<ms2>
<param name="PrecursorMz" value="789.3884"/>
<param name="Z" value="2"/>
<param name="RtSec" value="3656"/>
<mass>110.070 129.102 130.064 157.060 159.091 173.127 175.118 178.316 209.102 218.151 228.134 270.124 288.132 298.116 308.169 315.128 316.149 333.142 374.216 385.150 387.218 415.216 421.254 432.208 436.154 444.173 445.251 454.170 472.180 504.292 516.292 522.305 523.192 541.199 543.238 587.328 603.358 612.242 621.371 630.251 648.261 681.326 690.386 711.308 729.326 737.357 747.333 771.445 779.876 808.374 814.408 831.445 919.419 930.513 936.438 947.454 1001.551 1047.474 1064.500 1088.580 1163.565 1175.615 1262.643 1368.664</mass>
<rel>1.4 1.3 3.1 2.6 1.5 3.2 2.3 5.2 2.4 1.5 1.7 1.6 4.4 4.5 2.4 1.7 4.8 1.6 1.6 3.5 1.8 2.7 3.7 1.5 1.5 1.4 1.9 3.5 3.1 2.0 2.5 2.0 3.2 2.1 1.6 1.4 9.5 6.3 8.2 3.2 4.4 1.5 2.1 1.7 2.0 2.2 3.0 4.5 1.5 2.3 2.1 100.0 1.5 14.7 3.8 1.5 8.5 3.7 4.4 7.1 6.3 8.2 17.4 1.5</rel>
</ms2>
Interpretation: EWSSSAVPFAAAAQR
Chance of being right: 99%
Modifications: none; Chemical formula: C70H104N20O22; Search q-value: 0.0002; Precursor neutral mass: 1576.762 Da; Order not shown by the fragments: E1-W2, P8-F9, A13-Q14
Annotation: 831.445 (y8); 1262.643 (y13); 930.513 (y9); 1001.551 (y10); 1175.615 (y12); 1088.580 (y11); 298.116 (b2-H2O); 288.132 (a2); 648.261 (b6); 385.150 (b3-H2O); 630.251 (b6-H2O); 472.180 (b4-H2O); 747.333 (b7); 516.292 (y5); 175.118 (y1); 814.408 (y8-NH3); 729.326 (b7-H2O); 445.251 (y4); 374.216 (y3); 333.142 (int SSSA); 159.091 (imm(W)); 587.328 (y6)

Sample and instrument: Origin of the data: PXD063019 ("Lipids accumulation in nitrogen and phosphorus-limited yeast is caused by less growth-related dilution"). The study's record names Yarrowia lipolytica and Rhodotorula toruloides. Experimental condition: strain: IFO0880; material: cells; method: label-free data-dependent acquisition, Orbitrap Fusion Lumos. Proteolytic enzyme: trypsin. Method used for fragmentation: HCD.